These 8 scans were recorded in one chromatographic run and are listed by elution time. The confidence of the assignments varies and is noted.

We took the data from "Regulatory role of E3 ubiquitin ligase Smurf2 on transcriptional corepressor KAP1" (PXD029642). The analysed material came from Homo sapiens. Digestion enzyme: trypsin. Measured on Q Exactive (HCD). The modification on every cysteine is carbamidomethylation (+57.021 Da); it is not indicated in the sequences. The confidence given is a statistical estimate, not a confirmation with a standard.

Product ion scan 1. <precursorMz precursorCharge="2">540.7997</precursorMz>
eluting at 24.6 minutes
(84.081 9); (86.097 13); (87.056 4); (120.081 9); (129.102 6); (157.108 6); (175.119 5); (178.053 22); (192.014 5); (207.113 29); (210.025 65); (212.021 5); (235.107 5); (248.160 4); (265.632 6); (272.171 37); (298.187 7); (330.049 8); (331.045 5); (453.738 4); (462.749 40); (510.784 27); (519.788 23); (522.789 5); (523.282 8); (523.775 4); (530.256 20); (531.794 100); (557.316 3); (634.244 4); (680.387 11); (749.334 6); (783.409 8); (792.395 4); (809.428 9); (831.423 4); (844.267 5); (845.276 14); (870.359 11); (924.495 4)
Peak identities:
* 531.794 = prec-18^2
* 272.171 = y2
* 86.097 = immonium L/I
* 680.387 = b5
* 809.428 = b6
* 783.409 = y6
* 298.187 = b2
* 157.108 = y1-18
* 175.119 = y1
* 792.395 = b6-17
* 453.738 = b7^2
* 557.316 = y4
Peptide: [+27.9949]-LRPEREPR
Match confidence: likely

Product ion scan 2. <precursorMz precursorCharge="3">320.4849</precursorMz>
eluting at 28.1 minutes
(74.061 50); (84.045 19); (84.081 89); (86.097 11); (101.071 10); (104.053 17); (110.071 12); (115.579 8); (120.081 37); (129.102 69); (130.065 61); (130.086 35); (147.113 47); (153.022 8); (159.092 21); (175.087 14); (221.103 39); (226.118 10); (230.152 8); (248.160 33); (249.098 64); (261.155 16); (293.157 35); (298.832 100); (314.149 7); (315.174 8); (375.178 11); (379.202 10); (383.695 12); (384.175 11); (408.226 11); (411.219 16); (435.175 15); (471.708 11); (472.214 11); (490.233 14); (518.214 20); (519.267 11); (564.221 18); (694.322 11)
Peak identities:
* 84.081 = immonium K-17
* 129.102 = y1-18
* 249.098 = b2-17
* 74.061 = y1^2
* 147.113 = y1
* 130.086 = y1-17
* 248.160 = y2
* 159.092 = immonium W
* 84.045 = immonium Q-17
* 564.221 = b4-17
* 104.053 = immonium M
* 435.175 = b3-17
* 490.233 = y4-18
* 110.071 = immonium H
* 694.322 = y5
* 379.202 = y3
* 101.071 = a1
* 230.152 = y2-18
* 115.579 = y2-18^2
Peptide: QHWT[+27.9949]MTK
Match confidence: very likely
Modifications: formylation on T4
Precursor error: -0.2 ppm
Taxon: Homo sapiens

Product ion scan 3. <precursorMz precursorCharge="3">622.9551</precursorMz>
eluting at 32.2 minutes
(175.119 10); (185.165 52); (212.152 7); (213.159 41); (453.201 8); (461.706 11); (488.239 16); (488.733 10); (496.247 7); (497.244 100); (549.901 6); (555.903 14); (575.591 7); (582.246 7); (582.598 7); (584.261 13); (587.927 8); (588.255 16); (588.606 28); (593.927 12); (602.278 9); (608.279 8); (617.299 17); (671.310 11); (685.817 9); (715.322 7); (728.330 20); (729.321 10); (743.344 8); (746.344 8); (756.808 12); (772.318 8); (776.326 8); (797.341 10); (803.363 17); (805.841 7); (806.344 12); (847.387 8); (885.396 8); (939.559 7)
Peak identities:
* 185.165 = a2
* 213.159 = b2
* 728.330 = y6-18
* 617.299 = y5
* 729.321 = y6-17
* 175.119 = y1
* 847.387 = y7
* 746.344 = y6
Peptide: VLVNDAQKVTEGQQER + an iron(III) ion in place of three protons (+52.911 Da) (site open)
Match confidence: toss-up

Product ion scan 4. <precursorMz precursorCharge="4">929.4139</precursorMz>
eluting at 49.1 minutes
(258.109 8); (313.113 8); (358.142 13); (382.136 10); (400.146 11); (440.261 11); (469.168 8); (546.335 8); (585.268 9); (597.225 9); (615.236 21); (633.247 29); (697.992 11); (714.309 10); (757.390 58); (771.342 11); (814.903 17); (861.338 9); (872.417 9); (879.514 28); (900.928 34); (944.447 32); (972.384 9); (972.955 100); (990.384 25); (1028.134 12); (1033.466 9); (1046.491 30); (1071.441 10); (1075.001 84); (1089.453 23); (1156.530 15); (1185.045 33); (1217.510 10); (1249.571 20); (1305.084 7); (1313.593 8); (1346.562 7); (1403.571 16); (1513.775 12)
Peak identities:
* 972.955 = y19^2
* 1075.001 = y21^2
* 757.390 = y14^2
* 900.928 = y17^2
* 1185.045 = y23^2
* 944.447 = y18^2
* 1046.491 = y20^2
* 633.247 = b7
* 879.514 = y8
* 990.384 = b10
* 1089.453 = b11
* 615.236 = b7-18
* 1249.571 = y24^2
* 814.903 = y15^2
* 1403.571 = b14
* 1156.530 = y22^2
* 358.142 = internal PME
* 1513.775 = y14
* 1028.134 = y29^3
* 440.261 = y8^2
* 400.146 = b5-18
* 697.992 = y20^3
* 714.309 = internal PMEVQE
* 1217.510 = b12
* 1071.441 = b11-18
* 585.268 = internal PMEVQ
* 872.417 = y16^2
* 861.338 = b9
* 1313.593 = y25^2
* 258.109 = internal QE
* 546.335 = y5
* 313.113 = b4-18
* 1305.084 = y25-17^2
* 1346.562 = b13
Peptide: Q[+0.9840]GSGSSQPMEVQEGYGFGSGDDPYSSAEPHVSGVKR
Match confidence: likely
Other possibilities: QGSGSSQ[+0.9840]PMEVQEGYGFGSGDDPYSSAEPHVSGVKR (long shot)
Same sequence; the site is what is uncertain.
Taxon: Homo sapiens

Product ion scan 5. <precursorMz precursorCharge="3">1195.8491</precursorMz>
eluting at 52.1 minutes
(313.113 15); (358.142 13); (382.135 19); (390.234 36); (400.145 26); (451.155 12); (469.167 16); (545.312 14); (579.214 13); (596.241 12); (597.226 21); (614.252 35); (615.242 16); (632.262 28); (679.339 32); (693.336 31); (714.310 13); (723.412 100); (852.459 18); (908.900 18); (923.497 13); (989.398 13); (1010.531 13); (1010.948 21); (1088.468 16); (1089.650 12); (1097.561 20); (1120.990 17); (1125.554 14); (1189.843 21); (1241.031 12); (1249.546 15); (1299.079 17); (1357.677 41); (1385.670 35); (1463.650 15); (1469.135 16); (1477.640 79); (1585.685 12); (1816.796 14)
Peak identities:
* 723.412 = y7
* 1477.640 = y28^2
* 390.234 = y4
* 1385.670 = y13
* 614.252 = b7-18
* 693.336 = y13^2
* 632.262 = b7
* 400.145 = b5-17
* 1010.948 = y20^2
* 1189.843 = prec-18^3
* 852.459 = y8
* 908.900 = y18^2
* 1120.990 = y22^2
* 1299.079 = y25^2
* 615.242 = b7-17
* 1469.135 = y28-17^2
* 1088.468 = b11
* 1249.546 = y24^2
* 313.113 = b4-17
* 1125.554 = y11
* 1816.796 = y18
* 923.497 = y9
* 358.142 = internal PME
* 1010.531 = y10
* 714.310 = internal PMEVQE
* 989.398 = b10
* 1241.031 = y24-17^2
Peptide: QGSGSSQPMEVQEGYGFGSGDDPYS[+27.9949]SAEPHVSGVK
Match confidence: long shot
Other possibilities: QGSGSSQPMEVQEGYGFGS[+27.9949]GDDPYSSAEPHVSGVK (long shot)
Same sequence; the site is what is uncertain.

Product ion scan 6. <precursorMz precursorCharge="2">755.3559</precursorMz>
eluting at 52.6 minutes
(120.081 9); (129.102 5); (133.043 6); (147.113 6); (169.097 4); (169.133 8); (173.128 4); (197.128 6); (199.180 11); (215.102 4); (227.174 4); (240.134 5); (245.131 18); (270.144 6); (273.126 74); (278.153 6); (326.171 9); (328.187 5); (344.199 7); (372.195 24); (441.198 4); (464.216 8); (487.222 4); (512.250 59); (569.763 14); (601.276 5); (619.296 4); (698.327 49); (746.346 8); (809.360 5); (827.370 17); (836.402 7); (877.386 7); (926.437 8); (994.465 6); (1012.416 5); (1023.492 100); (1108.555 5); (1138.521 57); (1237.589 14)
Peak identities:
* 1023.492 = y9
* 273.126 = b2
* 512.250 = y9^2
* 1138.521 = y10
* 698.327 = y6
* 372.195 = b3
* 245.131 = a2
* 827.370 = y7
* 569.763 = y10^2
* 1237.589 = y11
* 326.171 = internal PVE
* 926.437 = y8
* 746.346 = prec-18^2
* 169.133 = internal PV-28
* 464.216 = y4
* 344.199 = a3
* 197.128 = internal PV
* 147.113 = y1
* 278.153 = y2
* 809.360 = y7-18
* 328.187 = internal IVD
* 129.102 = y1-18
* 601.276 = y5
* 487.222 = b4
* 619.296 = y11^2
* 441.198 = internal DPVE
* 215.102 = internal VD
Peptide: [+27.9949]-MIVDPVEPHGEMK
Match confidence: likely

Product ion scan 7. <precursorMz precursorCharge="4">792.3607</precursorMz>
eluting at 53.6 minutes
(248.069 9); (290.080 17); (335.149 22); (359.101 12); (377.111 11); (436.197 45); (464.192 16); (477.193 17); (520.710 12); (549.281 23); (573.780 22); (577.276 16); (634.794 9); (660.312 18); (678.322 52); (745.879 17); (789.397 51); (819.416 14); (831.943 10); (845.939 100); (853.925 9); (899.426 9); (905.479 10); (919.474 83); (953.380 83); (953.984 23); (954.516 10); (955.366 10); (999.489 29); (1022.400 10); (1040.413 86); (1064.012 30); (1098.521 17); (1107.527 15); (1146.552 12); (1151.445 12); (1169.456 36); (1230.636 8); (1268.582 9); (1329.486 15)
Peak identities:
* 845.939 = b14^2
* 1040.413 = y8
* 953.380 = y7
* 919.474 = b15^2
* 678.322 = y5
* 789.397 = b13^2
* 436.197 = y3
* 1169.456 = y9
* 1064.012 = b17^2
* 999.489 = b16^2
* 549.281 = y4
* 335.149 = y2
* 660.312 = y5-18
* 290.080 = internal CE
* 1098.521 = b18-18^2
* 477.193 = y7^2
* 1329.486 = y10
* 1107.527 = b18^2
* 520.710 = y8^2
* 359.101 = internal CES-18
* 1151.445 = y9-18
* 377.111 = internal CES
* 1022.400 = y8-18
* 1268.582 = b10
* 248.069 = internal SC
* 634.794 = b10^2
Peptide: TVYCNVHKHEPLVLFCESCDT[+27.9949]LTCR
Match confidence: long shot
Other possibilities: TVYCNVHKHEPLVLFCESCDTLT[+27.9949]CR (long shot)
Same sequence; the site is what is uncertain.

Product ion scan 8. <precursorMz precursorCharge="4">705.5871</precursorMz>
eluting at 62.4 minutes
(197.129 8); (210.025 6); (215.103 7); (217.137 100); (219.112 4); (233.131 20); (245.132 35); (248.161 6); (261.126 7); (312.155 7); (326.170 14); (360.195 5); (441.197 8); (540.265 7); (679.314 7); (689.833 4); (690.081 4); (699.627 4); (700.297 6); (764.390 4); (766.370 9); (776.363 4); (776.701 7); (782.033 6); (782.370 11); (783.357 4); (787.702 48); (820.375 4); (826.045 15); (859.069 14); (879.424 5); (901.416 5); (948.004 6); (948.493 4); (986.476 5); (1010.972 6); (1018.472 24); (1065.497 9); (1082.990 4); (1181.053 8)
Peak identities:
* 217.137 = a2
* 787.702 = y19^3
* 245.132 = b2
* 1018.472 = y16^2
* 826.045 = y20^3
* 859.069 = y21^3
* 326.170 = internal PVE
* 1065.497 = y8
* 1181.053 = y19^2
* 197.129 = internal PV
* 441.197 = internal DPVE
* 679.314 = y16^3
* 312.155 = internal VDP
* 215.103 = internal VD
* 248.161 = y2
* 901.416 = y14^2
* 986.476 = y16-64^2
* 879.424 = y7
* 764.390 = y6
* 1082.990 = y17^2
Peptide: MIVDPVEPHGEM[+15.9949]KFQWDLNAW[+31.9898]TK
Match confidence: long shot